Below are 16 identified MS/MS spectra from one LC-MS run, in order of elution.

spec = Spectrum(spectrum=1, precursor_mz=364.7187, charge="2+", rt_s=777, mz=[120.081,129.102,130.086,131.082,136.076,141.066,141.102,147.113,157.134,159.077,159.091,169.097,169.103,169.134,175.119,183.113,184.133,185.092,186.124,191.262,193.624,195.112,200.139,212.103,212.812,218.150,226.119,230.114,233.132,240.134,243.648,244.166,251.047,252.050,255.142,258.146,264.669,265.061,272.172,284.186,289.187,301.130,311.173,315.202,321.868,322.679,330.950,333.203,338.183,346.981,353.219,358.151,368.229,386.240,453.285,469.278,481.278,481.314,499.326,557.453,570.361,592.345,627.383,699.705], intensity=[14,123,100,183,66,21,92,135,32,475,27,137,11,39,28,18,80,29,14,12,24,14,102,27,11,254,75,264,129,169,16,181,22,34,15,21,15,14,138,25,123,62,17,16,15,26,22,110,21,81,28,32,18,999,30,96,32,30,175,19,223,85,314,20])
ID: TGALPAAK (prob. 99%)
Calculated monoisotopic mass: 727.4228 Da | Protein's organism: Candidatus Thiodictyon | Order not fixed by the main ion series: none
Fragment annotation:
| m/z | ion |
|---|---|
| 147.113 | y1 |
| 218.150 | y2 |
| 289.187 | y3 |
| 386.240 | y4 |
| 193.624 | y4^2+ |
| 499.326 | y5 |
| 570.361 | y6 |
| 627.383 | y7 |
| 159.077 | b2 |
| 230.114 | b3 |
| 129.102 | y1-H2O |
| 130.086 | y1-NH3 |
| 200.139 | y2-H2O |
| 368.229 | y4-H2O |
| 141.066 | b2-H2O |
| 212.103 | b3-H2O |
| 131.082 | a2 |
| 141.102 | int. PA-CO |
| 169.097 | int. PA |
| 240.134 | int. PAA |
| 353.219 | int. ALPA |

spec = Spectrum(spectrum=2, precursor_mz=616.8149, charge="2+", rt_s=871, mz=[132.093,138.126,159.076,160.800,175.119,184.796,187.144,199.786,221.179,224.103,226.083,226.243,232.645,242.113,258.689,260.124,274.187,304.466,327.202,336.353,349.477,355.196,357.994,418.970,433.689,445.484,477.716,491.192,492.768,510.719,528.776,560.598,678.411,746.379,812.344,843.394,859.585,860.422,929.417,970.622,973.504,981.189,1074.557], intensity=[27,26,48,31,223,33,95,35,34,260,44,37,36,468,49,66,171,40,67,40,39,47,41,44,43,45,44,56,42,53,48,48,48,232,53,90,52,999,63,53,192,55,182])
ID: GTTINQSQEVR (prob. 99%)
Calculated monoisotopic mass: 1231.6157 Da | Protein's organism: Candidatus Thiodictyon | Order not fixed by the main ion series: G1-T2, Q6-E9
Fragment annotation:
| m/z | ion |
|---|---|
| 175.119 | y1 |
| 274.187 | y2 |
| 746.379 | y6 |
| 860.422 | y7 |
| 973.504 | y8 |
| 1074.557 | y9 |
| 159.076 | b2 |
| 260.124 | b3 |
| 843.394 | y7-NH3 |
| 528.776 | y9-H2O^2+ |
| 242.113 | b3-H2O |
| 355.196 | b4-H2O |

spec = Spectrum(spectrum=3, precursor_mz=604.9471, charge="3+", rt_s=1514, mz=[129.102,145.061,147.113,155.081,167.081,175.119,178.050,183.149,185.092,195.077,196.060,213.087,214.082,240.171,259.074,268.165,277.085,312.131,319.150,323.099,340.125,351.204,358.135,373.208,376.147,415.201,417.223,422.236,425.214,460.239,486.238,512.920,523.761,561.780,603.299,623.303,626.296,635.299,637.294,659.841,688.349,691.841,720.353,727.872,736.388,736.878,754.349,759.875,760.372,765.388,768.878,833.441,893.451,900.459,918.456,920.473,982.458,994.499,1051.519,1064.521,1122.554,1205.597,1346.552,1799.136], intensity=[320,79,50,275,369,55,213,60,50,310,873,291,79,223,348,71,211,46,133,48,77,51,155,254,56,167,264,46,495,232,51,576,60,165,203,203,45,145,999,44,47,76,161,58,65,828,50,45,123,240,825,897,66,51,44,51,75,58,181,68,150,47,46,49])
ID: EM[+15.9949]PGIM[+15.9949]AGTQKPDYSR (prob. 99%)
Calculated monoisotopic mass: 1811.8182 Da | Protein's organism: Candidatus Thiodictyon | Order not fixed by the main ion series: E1-M2, P12-D13, Y14-S15
Fragment annotation:
| m/z | ion |
|---|---|
| 175.119 | y1 |
| 425.214 | y3 |
| 637.294 | y5 |
| 319.150 | y5^2+ |
| 765.388 | y6 |
| 893.451 | y7 |
| 994.499 | y8 |
| 1051.519 | y9 |
| 1122.554 | y10 |
| 561.780 | y10^2+ |
| 635.299 | y11^2+ |
| 691.841 | y12^2+ |
| 720.353 | y13^2+ |
| 768.878 | y14^2+ |
| 512.920 | y14^3+ |
| 277.085 | b2 |
| 1205.597 | y11-CH4SO |
| 603.299 | y11-CH4SO^2+ |
| 626.296 | y11-H2O^2+ |
| 659.841 | y12-CH4SO^2+ |
| 688.349 | y13-CH4SO^2+ |
| 736.878 | y14-CH4SO^2+ |
| 759.875 | y14-H2O^2+ |
| 213.087 | b2-CH4SO |
| 259.074 | b2-H2O |
| 268.165 | int. PGI |
| 415.201 | int. M[+15.9949]PGI |
| 486.238 | int. PGIM[+15.9949]A |

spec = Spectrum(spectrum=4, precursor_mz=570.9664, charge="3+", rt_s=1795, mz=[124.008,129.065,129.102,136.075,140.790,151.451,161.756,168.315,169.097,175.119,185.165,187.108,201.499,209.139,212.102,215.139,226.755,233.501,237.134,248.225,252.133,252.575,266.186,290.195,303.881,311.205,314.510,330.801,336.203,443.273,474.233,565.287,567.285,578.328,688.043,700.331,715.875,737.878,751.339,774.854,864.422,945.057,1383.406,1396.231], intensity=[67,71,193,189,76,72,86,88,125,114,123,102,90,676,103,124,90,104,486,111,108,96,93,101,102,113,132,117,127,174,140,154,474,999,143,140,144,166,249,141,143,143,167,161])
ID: HVVLEPATIEDM[+15.9949]RGK (prob. 90%)
Calculated monoisotopic mass: 1709.8771 Da | Protein's organism: Candidatus Thiodictyon | Order not fixed by the main ion series: H1-V2, L4-E5, P6-T8, E10-K15
Fragment annotation:
| m/z | ion |
|---|---|
| 751.339 | y6 |
| 864.422 | y7 |
| 567.285 | y10^2+ |
| 737.878 | y13^2+ |
| 237.134 | b2 |
| 336.203 | b3 |
| 578.328 | b5 |
| 129.102 | y1-H2O |
| 187.108 | y2-NH3 |
| 443.273 | y4-CH4SO |
| 474.233 | y8-H2O^2+ |
| 209.139 | a2 |
| 565.287 | parent-NH3^3+ |
| 169.097 | int. PA |
| 215.139 | int. TI |

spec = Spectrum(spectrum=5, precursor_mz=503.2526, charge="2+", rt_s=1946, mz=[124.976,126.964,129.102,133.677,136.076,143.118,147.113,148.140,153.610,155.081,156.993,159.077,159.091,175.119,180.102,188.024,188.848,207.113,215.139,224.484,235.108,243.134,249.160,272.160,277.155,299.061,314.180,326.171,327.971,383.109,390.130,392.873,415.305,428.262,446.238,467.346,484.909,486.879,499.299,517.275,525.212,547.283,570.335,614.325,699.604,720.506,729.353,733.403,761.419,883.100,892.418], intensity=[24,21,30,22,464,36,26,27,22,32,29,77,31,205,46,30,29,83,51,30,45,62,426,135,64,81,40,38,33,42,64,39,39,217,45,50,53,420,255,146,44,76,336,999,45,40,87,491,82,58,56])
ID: IYDPAGVDR (prob. 99%)
Calculated monoisotopic mass: 1004.4927 Da | Protein's organism: Candidatus Thiodictyon | Order not fixed by the main ion series: G6-D8
Fragment annotation:
| m/z | ion |
|---|---|
| 175.119 | y1 |
| 446.238 | y4 |
| 517.275 | y5 |
| 614.325 | y6 |
| 729.353 | y7 |
| 892.418 | y8 |
| 277.155 | b2 |
| 249.160 | a2 |
| 136.076 | immonium Y |
Further peaks fit a co-eluting peptide: TGIYAAGPVR, charge 2, m/z 502.78; its peaks: b2 159.077, b3 272.160, y4 428.262, y5 499.299, y6 570.335, y7 733.403

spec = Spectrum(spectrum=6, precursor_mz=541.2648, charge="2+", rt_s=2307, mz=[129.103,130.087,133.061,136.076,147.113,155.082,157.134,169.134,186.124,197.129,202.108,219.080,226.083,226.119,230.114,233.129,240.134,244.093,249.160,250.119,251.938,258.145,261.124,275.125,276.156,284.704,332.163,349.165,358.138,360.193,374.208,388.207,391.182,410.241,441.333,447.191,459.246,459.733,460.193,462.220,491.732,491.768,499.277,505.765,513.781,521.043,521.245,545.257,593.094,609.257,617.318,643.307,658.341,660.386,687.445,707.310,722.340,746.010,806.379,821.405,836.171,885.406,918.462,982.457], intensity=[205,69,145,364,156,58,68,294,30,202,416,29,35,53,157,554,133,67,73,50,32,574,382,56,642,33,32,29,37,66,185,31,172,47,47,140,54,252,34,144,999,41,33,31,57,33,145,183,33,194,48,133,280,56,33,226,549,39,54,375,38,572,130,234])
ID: VPYLM[+15.9949]ADEK (prob. 99%)
Calculated monoisotopic mass: 1080.5161 Da | Protein's organism: Candidatus Thiodictyon | Order not fixed by the main ion series: none
Fragment annotation:
| m/z | ion |
|---|---|
| 147.113 | y1 |
| 276.156 | y2 |
| 391.182 | y3 |
| 462.220 | y4 |
| 609.257 | y5 |
| 722.340 | y6 |
| 885.406 | y7 |
| 982.457 | y8 |
| 491.732 | y8^2+ |
| 197.129 | b2 |
| 360.193 | b3 |
| 806.379 | b7 |
| 129.103 | y1-H2O |
| 130.087 | y1-NH3 |
| 258.145 | y2-H2O |
| 545.257 | y5-CH4SO |
| 658.341 | y6-CH4SO |
| 821.405 | y7-CH4SO |
| 918.462 | y8-CH4SO |
| 459.733 | y8-CH4SO^2+ |
| 169.134 | a2 |
| 219.080 | int. M[+15.9949]A |
| 233.129 | int. PY-CO |
| 261.124 | int. PY |
| 332.163 | int. LM[+15.9949]A |
| 374.208 | int. PYL |
| 447.191 | int. LM[+15.9949]AD |
| 521.245 | int. PYLM[+15.9949] |
| 707.310 | int. PYLM[+15.9949]AD |
| 136.076 | immonium Y |

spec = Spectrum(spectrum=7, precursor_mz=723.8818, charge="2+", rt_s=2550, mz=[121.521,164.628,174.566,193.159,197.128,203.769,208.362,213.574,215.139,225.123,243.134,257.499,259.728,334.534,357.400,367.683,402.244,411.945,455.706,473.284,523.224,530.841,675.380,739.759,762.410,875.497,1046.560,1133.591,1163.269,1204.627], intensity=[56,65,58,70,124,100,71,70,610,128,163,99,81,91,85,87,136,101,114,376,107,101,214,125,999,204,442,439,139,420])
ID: EIASGNLSTTAGGLR (prob. 99%)
Calculated monoisotopic mass: 1445.7474 Da | Protein's organism: Candidatus Thiodictyon | Order not fixed by the main ion series: E1-I2, G5-N6, G12-R15
Fragment annotation:
| m/z | ion |
|---|---|
| 402.244 | y4 |
| 473.284 | y5 |
| 675.380 | y7 |
| 762.410 | y8 |
| 875.497 | y9 |
| 1046.560 | y11 |
| 1133.591 | y12 |
| 1204.627 | y13 |
| 243.134 | b2 |
| 225.123 | b2-H2O |
| 215.139 | a2 |

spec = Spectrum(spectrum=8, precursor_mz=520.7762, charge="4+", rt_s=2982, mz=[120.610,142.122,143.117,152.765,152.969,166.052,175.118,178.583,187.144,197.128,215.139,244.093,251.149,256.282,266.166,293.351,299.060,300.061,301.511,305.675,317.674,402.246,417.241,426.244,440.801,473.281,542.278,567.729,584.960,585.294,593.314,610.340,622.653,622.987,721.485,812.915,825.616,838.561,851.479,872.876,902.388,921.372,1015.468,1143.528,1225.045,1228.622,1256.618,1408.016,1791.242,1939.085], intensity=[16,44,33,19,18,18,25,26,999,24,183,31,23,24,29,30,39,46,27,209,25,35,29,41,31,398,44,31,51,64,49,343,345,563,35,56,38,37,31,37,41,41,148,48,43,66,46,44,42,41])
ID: TILEEERTAADQLHAQVR (prob. 90%)
Calculated monoisotopic mass: 2079.0709 Da | Protein's organism: Candidatus Thiodictyon | Order not fixed by the main ion series: T1-I2, E4-D11, Q12-L13, Q16-V17
Fragment annotation:
| m/z | ion |
|---|---|
| 175.118 | y1 |
| 402.246 | y3 |
| 473.281 | y4 |
| 610.340 | y5 |
| 305.675 | y5^2+ |
| 851.479 | y7 |
| 426.244 | y7^2+ |
| 584.960 | y15^3+ |
| 622.653 | y16^3+ |
| 215.139 | b2 |
| 593.314 | y5-NH3 |
| 197.128 | b2-H2O |
| 187.144 | a2 |
| 244.093 | int. DQ |
| 251.149 | int. LH |
| 585.294 | y15^3+ iso1 |
| 622.987 | y16^3+ iso1 |

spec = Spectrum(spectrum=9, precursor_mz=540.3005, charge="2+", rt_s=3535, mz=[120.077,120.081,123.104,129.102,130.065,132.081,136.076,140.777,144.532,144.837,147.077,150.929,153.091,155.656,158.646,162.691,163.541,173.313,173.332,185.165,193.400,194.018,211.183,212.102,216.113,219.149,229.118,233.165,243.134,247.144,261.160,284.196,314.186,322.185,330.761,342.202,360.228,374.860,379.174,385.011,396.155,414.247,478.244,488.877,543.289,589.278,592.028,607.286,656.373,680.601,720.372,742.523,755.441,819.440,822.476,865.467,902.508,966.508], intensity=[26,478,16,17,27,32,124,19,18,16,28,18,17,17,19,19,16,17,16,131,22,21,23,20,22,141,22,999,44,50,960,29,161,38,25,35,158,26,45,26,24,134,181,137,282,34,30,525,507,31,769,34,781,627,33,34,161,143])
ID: IFVIEVM[+15.9949]GR (prob. 99%)
Calculated monoisotopic mass: 1078.5845 Da | Protein's organism: Candidatus Thiodictyon | Order not fixed by the main ion series: M7-R9
Fragment annotation:
| m/z | ion |
|---|---|
| 379.174 | y3 |
| 478.244 | y4 |
| 607.286 | y5 |
| 720.372 | y6 |
| 819.440 | y7 |
| 966.508 | y8 |
| 261.160 | b2 |
| 360.228 | b3 |
| 414.247 | y4-CH4SO |
| 543.289 | y5-CH4SO |
| 589.278 | y5-H2O |
| 656.373 | y6-CH4SO |
| 755.441 | y7-CH4SO |
| 902.508 | y8-CH4SO |
| 233.165 | a2 |
| 219.149 | int. FV-CO |
| 229.118 | int. EV |
| 243.134 | int. IE |
| 247.144 | int. FV |
| 342.202 | int. VIE |
| 120.081 | immonium F |

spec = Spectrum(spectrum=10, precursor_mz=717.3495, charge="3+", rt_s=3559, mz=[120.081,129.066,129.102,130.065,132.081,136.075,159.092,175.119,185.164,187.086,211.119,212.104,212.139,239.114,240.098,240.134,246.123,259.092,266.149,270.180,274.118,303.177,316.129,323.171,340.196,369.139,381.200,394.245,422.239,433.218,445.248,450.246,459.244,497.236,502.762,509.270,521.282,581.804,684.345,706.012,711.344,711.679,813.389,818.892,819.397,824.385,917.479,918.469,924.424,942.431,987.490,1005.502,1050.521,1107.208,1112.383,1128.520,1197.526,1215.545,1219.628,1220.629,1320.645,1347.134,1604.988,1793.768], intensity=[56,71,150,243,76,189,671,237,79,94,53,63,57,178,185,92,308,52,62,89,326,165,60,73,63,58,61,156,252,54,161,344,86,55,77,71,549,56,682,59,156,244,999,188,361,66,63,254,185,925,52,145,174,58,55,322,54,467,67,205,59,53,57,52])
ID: QQEKPPAGVSWEEYAFQR (prob. 99%)
Calculated monoisotopic mass: 2149.0229 Da | Protein's organism: Candidatus Thiodictyon | Order not fixed by the main ion series: Q1-K4, P5-V9
Fragment annotation:
| m/z | ion |
|---|---|
| 175.119 | y1 |
| 303.177 | y2 |
| 450.246 | y3 |
| 521.282 | y4 |
| 684.345 | y5 |
| 813.389 | y6 |
| 942.431 | y7 |
| 1128.520 | y8 |
| 1215.545 | y9 |
| 818.892 | y14^2+ |
| 433.218 | y3-NH3 |
| 1197.526 | y9-H2O |
| 239.114 | b2-H2O |
| 240.098 | b2-NH3 |
| 369.139 | b3-NH3 |
| 497.236 | b4-NH3 |
| 381.200 | b7-H2O^2+ |
| 819.397 | b8-NH3 |
| 917.479 | b9-H2O |
| 918.469 | b9-NH3 |
| 459.244 | b9-H2O^2+ |
| 1005.502 | b10-NH3 |
| 502.762 | b10-H2O^2+ |
| 711.344 | parent-H2O^3+ |
| 711.679 | parent-NH3^3+ |
| 129.066 | int. AG |
| 246.123 | int. SW-CO |
| 259.092 | int. EE |
| 266.149 | int. PPA |
| 274.118 | int. SW |
| 316.129 | int. WE |
| 323.171 | int. PPAG |
| 394.245 | int. KPPA |
| 422.239 | int. PPAGV |
| 509.270 | int. PPAGVS |
| 120.081 | immonium F |
| 136.075 | immonium Y |
| 159.092 | immonium W |

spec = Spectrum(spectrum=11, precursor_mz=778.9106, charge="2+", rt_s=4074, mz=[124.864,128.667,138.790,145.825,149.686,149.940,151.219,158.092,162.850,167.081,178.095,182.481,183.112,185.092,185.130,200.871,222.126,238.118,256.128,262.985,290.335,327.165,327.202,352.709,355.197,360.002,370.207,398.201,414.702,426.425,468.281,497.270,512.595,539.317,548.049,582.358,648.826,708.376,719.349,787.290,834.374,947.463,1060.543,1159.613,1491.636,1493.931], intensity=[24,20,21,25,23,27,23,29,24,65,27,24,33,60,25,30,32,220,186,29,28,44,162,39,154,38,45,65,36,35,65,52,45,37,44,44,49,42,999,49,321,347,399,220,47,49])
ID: AAPSAVLLDPTGTMGR (prob. 90%)
Calculated monoisotopic mass: 1555.8028 Da | Protein's organism: Candidatus Thiodictyon | Order not fixed by the main ion series: A1-S4, P10-R16
Fragment annotation:
| m/z | ion |
|---|---|
| 719.349 | y7 |
| 834.374 | y8 |
| 947.463 | y9 |
| 1060.543 | y10 |
| 1159.613 | y11 |
| 327.165 | b4 |
| 398.201 | b5 |
| 497.270 | b6 |
| 158.092 | y1-NH3 |
| 222.126 | b3-H2O |
| 370.207 | a5 |
| 167.081 | int. PS-H2O |
| 185.092 | int. PS |
| 238.118 | int. APS-H2O |
| 256.128 | int. APS |
| 355.197 | int. PSAV |
| 468.281 | int. PSAVL |

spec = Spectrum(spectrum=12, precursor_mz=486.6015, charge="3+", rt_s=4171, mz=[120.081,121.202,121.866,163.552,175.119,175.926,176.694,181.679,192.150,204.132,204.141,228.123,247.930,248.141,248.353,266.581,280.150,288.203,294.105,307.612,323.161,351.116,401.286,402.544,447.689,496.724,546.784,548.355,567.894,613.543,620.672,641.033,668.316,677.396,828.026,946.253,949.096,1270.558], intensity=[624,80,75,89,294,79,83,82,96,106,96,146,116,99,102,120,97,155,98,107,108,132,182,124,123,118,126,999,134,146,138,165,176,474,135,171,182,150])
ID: FPHATNLEFLLR (prob. 99%)
Calculated monoisotopic mass: 1456.7827 Da | Protein's organism: Candidatus Thiodictyon | Order not fixed by the main ion series: F1-N6
Fragment annotation:
| m/z | ion |
|---|---|
| 175.119 | y1 |
| 288.203 | y2 |
| 401.286 | y3 |
| 548.355 | y4 |
| 677.396 | y5 |
| 668.316 | b6 |
| 120.081 | immonium F |

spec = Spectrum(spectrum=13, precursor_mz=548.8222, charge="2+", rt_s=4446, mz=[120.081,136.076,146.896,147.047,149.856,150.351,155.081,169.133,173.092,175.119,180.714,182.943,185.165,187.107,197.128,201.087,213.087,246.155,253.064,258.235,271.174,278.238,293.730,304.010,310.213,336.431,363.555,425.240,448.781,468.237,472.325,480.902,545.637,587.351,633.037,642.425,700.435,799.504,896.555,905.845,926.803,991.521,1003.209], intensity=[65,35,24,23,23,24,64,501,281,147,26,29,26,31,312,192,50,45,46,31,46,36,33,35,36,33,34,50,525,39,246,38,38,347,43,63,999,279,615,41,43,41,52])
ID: AEPVLDLLAR (prob. 99%)
Calculated monoisotopic mass: 1095.6288 Da | Protein's organism: Candidatus Thiodictyon | Order not fixed by the main ion series: A1-E2
Fragment annotation:
| m/z | ion |
|---|---|
| 175.119 | y1 |
| 246.155 | y2 |
| 472.325 | y4 |
| 587.351 | y5 |
| 700.435 | y6 |
| 799.504 | y7 |
| 896.555 | y8 |
| 448.781 | y8^2+ |
| 201.087 | b2 |
| 173.092 | a2 |
| 169.133 | int. PV-CO |
| 197.128 | int. PV |
| 310.213 | int. PVL |
| 425.240 | int. PVLD |

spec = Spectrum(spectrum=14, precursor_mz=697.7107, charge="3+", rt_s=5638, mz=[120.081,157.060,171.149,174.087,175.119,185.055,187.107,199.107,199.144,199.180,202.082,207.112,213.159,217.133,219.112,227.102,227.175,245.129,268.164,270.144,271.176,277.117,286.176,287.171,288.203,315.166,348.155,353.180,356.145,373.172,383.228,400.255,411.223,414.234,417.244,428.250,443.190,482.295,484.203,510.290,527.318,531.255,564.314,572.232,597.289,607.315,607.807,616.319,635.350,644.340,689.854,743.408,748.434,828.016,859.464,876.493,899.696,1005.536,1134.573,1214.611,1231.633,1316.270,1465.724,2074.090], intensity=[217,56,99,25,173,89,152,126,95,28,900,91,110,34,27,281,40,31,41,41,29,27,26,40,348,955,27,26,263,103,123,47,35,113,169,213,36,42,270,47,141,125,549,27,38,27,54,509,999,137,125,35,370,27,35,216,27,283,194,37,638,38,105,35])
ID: SNLIVVSFPEEQLAFELR (prob. 99%)
Calculated monoisotopic mass: 2090.1048 Da | Protein's organism: Candidatus Thiodictyon | Order not fixed by the main ion series: S1-N2
Fragment annotation:
| m/z | ion |
|---|---|
| 175.119 | y1 |
| 288.203 | y2 |
| 417.244 | y3 |
| 564.314 | y4 |
| 635.350 | y5 |
| 748.434 | y6 |
| 876.493 | y7 |
| 1005.536 | y8 |
| 1134.573 | y9 |
| 1231.633 | y10 |
| 616.319 | y10^2+ |
| 689.854 | y11^2+ |
| 1465.724 | y12 |
| 202.082 | b2 |
| 315.166 | b3 |
| 428.250 | b4 |
| 527.318 | b5 |
| 271.176 | y2-NH3 |
| 859.464 | y7-NH3 |
| 1214.611 | y10-NH3 |
| 607.315 | y10-H2O^2+ |
| 607.807 | y10-NH3^2+ |
| 185.055 | b2-NH3 |
| 411.223 | b4-NH3 |
| 510.290 | b5-NH3 |
| 174.087 | a2 |
| 287.171 | a3 |
| 400.255 | a4 |
| 171.149 | int. VV-CO |
| 187.107 | int. VS |
| 199.107 | int. PE-CO |
| 199.144 | int. VV |
| 199.180 | int. LI-CO |
| 213.159 | int. IV |
| 217.133 | int. FP-CO |
| 219.112 | int. AF |
| 227.102 | int. PE |
| 227.175 | int. LI |
| 245.129 | int. FP |
| 268.164 | int. VVS-H2O |
| 277.117 | int. FE |
| 286.176 | int. VVS |
| 348.155 | int. AFE |
| 356.145 | int. PEE |
| 484.203 | int. PEEQ |
| 597.289 | int. PEEQL |
| 120.081 | immonium F |

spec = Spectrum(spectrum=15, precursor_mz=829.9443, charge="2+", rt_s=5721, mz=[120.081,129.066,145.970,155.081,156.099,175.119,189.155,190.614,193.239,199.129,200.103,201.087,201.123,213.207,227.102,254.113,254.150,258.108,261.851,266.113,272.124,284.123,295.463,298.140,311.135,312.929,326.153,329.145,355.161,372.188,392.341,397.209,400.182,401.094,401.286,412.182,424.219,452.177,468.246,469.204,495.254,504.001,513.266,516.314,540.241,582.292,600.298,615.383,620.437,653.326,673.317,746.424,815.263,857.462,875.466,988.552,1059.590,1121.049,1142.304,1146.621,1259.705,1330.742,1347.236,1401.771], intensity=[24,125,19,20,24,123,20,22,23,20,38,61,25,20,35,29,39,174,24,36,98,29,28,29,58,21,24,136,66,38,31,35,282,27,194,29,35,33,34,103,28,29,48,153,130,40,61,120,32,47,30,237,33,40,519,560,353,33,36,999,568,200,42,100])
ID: GAEAALSALEMVDLLR (prob. 99%)
Calculated monoisotopic mass: 1657.8709 Da | Protein's organism: Candidatus Thiodictyon | Order not fixed by the main ion series: G1-A2
Fragment annotation:
| m/z | ion |
|---|---|
| 175.119 | y1 |
| 401.286 | y3 |
| 516.314 | y4 |
| 615.383 | y5 |
| 746.424 | y6 |
| 875.466 | y7 |
| 988.552 | y8 |
| 1059.590 | y9 |
| 1146.621 | y10 |
| 1259.705 | y11 |
| 1330.742 | y12 |
| 1401.771 | y13 |
| 129.066 | b2 |
| 258.108 | b3 |
| 329.145 | b4 |
| 400.182 | b5 |
| 513.266 | b6 |
| 600.298 | b7 |
| 857.462 | y7-H2O |
| 311.135 | b4-H2O |
| 495.254 | b6-H2O |
| 582.292 | b7-H2O |
| 653.326 | b8-H2O |
| 372.188 | a5 |
| 201.087 | int. AE |
| 201.123 | int. LS |
| 254.113 | int. AEA-H2O |
| 272.124 | int. AEA |

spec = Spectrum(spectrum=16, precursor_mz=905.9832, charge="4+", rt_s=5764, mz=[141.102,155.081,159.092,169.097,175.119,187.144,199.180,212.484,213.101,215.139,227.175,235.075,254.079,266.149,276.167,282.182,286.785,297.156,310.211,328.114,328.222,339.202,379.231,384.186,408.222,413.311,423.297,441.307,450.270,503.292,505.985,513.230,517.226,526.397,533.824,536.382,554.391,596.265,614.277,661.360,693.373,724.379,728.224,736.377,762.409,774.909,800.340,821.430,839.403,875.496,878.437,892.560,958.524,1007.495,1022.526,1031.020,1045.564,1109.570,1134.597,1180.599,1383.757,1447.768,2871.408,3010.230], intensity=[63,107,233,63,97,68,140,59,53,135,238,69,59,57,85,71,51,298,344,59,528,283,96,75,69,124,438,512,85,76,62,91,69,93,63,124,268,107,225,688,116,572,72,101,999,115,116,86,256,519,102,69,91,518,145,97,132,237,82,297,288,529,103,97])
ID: LLTLLPAPLAGWQADPAQSETPGIASM[+15.9949]ITGTNLTR (prob. 90%)
Calculated monoisotopic mass: 3619.8920 Da | Protein's organism: Candidatus Thiodictyon | Order not fixed by the main ion series: P6-D15, P16-E20, P22-I24, G30-T31, N32-L33
Fragment annotation:
| m/z | ion |
|---|---|
| 175.119 | y1 |
| 276.167 | y2 |
| 503.292 | y4 |
| 661.360 | y6 |
| 762.409 | y7 |
| 875.496 | y8 |
| 1022.526 | y9 |
| 1109.570 | y10 |
| 1180.599 | y11 |
| 1447.768 | y14 |
| 724.379 | y14^2+ |
| 774.909 | y15^2+ |
| 1031.020 | y20^2+ |
| 227.175 | b2 |
| 328.222 | b3 |
| 441.307 | b4 |
| 554.391 | b5 |
| 1045.564 | y10-CH4SO |
| 1383.757 | y14-CH4SO |
| 310.211 | b3-H2O |
| 423.297 | b4-H2O |
| 536.382 | b5-H2O |
| 199.180 | a2 |
| 413.311 | a4 |
| 526.397 | a5 |
| 141.102 | int. PA-CO |
| 155.081 | int. PG |
| 169.097 | int. PA |
| 187.144 | int. LT-CO |
| 215.139 | int. LT |
| 235.075 | int. SM[+15.9949] |
| 266.149 | int. PAP |
| 282.182 | int. LPA |
| 297.156 | int. PAQ |
| 339.202 | int. PLAG |
| 379.231 | int. LPAP |
| 384.186 | int. PAQS |
| 450.270 | int. PAPLA |
| 513.230 | int. PAQSE |
| 614.277 | int. PAQSET |
| 159.092 | immonium W |

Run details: organism=Candidatus Thiodictyon syntrophicum str. Cad16. The sample: strain: Cad16T; genome: GCA_002813775.1; material: cells from in situ dialysis bag culture; medium: autotrophic Pfennig's medium II; setting: Lake Cadagno chemocline, in situ. Digested with trypsin. Instrument and fragmentation method: Q Exactive, HCD.